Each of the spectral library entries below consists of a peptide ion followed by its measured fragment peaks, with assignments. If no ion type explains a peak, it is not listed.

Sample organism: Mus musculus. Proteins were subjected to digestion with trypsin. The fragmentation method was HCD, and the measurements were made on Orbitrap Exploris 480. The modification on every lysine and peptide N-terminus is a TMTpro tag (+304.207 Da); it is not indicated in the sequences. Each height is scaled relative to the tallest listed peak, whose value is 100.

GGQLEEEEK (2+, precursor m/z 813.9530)
547.320 / 100 <b3>
580.367 / 99 <y2>
789.449 / 91 <b5>
1176.576 / 83 <b8>
967.500 / 78 <y5>
1047.537 / 78 <b7>
451.324 / 72 <y1>
660.404 / 69 <b4>
709.412 / 67 <y3>
838.451 / 59 <y4>
918.495 / 56 <b6>
1080.583 / 53 <y6>
305.217 / 52 <tag ion>
419.263 / 40 <b2>
Chance of being right: 0.99